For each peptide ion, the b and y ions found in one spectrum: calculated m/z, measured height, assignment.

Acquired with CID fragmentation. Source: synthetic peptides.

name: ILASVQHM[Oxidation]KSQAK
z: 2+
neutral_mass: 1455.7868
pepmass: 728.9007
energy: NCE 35
mz: [218.150,227.175,298.213,346.208,354.689,375.219,385.245,423.219,433.241,484.313,487.248,556.300,561.336,580.298,612.372,615.817,620.329,655.848,708.371,749.430,845.430,896.466,973.488,1024.561,1072.557,1111.593,1159.589,1230.626,1239.651,1310.688]
rel: [2,3,3,11,2,1,1,6,12,5,4,13,11,33,27,56,100,30,30,13,26,6,15,11,5,13,2,8,11,11]
annotation: ["y2","b2","b3","y3","y6(2+)","b7(2+)","b4","y7(2+)","y4","b5","y8(2+)","b10(2+)","y5","y10(2+)","b6","y11(2+)","b11(2+)","b12(2+)","y6","b7","y7","b8","y8","b9","y9","b10","y10","y11","b11","b12"]

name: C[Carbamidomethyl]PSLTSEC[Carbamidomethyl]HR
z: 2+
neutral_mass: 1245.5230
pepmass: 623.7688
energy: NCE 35
mz: [175.119,258.091,312.178,344.645,345.123,395.169,458.207,472.209,495.227,543.753,559.254,601.251,646.286,688.283,775.329,789.331,902.415,935.360,989.447,1072.419,1086.500]
rel: [1,10,7,2,13,11,8,19,60,24,17,30,2,46,5,100,24,2,25,10,1]
annotation: ["y1","b2","y2","y5(2+)","b3","y6(2+)","b4","y3","y8(2+)","y9(2+)","b5","y4","b6","y5","b7","y6","y7","b8","y8","b9","y9"]

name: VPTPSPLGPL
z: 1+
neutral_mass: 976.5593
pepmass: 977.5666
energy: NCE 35
mz: [286.176,298.176,395.229,399.260,482.261,496.313,579.314,583.345,680.398,692.398,749.419,781.445,846.472,878.498]
rel: [4,1,8,2,9,80,1,9,100,26,30,20,10,22]
annotation: ["y3","b3","b4","y4","b5","y5","b6","y6","y7","b7","b8","y8","b9","y9"]

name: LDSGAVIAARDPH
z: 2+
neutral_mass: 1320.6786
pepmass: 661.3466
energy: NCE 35
mz: [229.118,253.130,316.150,368.156,373.172,444.209,503.775,524.258,535.285,543.277,547.291,583.812,595.295,604.805,666.332,727.398,779.416,798.436,878.484,949.521,954.537,1006.543,1069.564,1093.575,1166.616]
rel: [1,25,1,1,1,3,2,3,1,3,2,1,5,1,1,2,10,1,5,1,5,1,100,1,1]
annotation: ["b2","y2","b3","y3","b4","b5","y10(2+)","y4","b11(2+)","b6","y11(2+)","b12(2+)","y5","y12(2+)","y6","b8","y7","b9","y8","y9","b10","y10","b11","y11","b12"]

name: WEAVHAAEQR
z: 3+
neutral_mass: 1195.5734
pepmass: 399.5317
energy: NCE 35
mz: [175.119,252.132,287.651,303.178,312.150,316.129,347.669,356.180,383.188,405.714,432.220,441.233,447.709,486.235,503.257,505.754,511.738,574.294,623.294,694.331,711.353,765.368,810.422]
rel: [1,1,4,42,9,15,6,13,2,6,9,62,6,1,15,100,1,18,1,1,1,1,1]
annotation: ["y1","y4(2+)","y5(2+)","y2","b5(2+)","b2","b6(2+)","y6(2+)","b7(2+)","y7(2+)","y3","y8(2+)","b8(2+)","b4","y4","y9(2+)","b9(2+)","y5","b5","b6","y6","b7","y7"]

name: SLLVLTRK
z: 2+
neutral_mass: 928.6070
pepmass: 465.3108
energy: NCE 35
mz: [147.113,201.123,259.176,303.214,308.711,314.207,365.253,392.258,404.262,413.276,421.795,517.346,526.360,616.414,627.408,729.498,783.509,842.582]
rel: [3,36,2,5,4,46,100,1,29,17,6,89,3,85,1,48,12,1]
annotation: ["y1","b2","y4(2+)","y2","y5(2+)","b3","y6(2+)","b7(2+)","y3","b4","y7(2+)","y4","b5","y5","b6","y6","b7","y7"]

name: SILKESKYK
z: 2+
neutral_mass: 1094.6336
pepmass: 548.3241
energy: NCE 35
mz: [201.123,263.155,286.176,310.176,314.207,391.724,393.740,438.271,442.302,448.266,475.271,504.808,525.303,571.345,654.346,658.377,782.441,786.472,895.525,949.535]
rel: [24,1,1,21,10,9,1,3,5,100,8,9,32,19,68,9,59,25,54,31]
annotation: ["b2","y4(2+)","b5(2+)","y2","b3","y6(2+)","b7(2+)","y3","b4","y7(2+)","b8(2+)","y8(2+)","y4","b5","y5","b6","y6","b7","y7","b8"]

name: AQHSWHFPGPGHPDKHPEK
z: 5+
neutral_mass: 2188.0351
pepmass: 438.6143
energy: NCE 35
mz: [147.113,169.085,187.108,200.103,212.601,213.459,249.782,255.637,276.155,284.152,298.805,305.640,319.685,329.838,331.156,337.162,348.846,350.163,373.208,374.170,377.198,381.196,382.514,400.204,401.521,424.194,425.725,432.555,447.704,479.558,481.577,494.254,496.230,510.267,517.901,524.741,527.264,560.599,571.291,573.267,589.290,599.802,601.778,606.285,610.273,618.301,638.362,638.636,648.328,670.308,681.650,706.673,747.332,753.389,776.347,790.392,840.395,850.442,894.401,987.501,1044.522,1048.475,1141.575]
rel: [5,1,13,10,1,3,1,10,2,16,1,1,34,12,3,4,4,2,25,47,3,11,3,7,5,15,67,100,35,3,21,18,2,10,66,5,9,14,21,5,2,31,10,4,2,2,4,4,39,11,1,1,8,1,1,1,1,4,3,1,1,1,1]
annotation: ["y1","b3(2+)","y3(2+)","b2","b4(2+)","y5(3+)","b6(3+)","y4(2+)","y2","y7(3+)","b7(3+)","b5(2+)","y5(2+)","y8(3+)","b8(3+)","b3","y9(3+)","b9(3+)","y3","b6(2+)","y6(2+)","y10(3+)","b10(3+)","y11(3+)","b11(3+)","b4","y7(2+)","y12(3+)","b7(2+)","b13(3+)","y13(3+)","y8(2+)","b8(2+)","y4","b14(3+)","b9(2+)","y14(3+)","b15(3+)","y10(2+)","b10(2+)","y15(3+)","y11(2+)","b11(2+)","b16(3+)","b5","y16(3+)","y5","b17(3+)","y12(2+)","b12(2+)","b18(3+)","y18(3+)","b6","y6","b14(2+)","y14(2+)","b15(2+)","y7","b7","y8","y9","b9","y10"]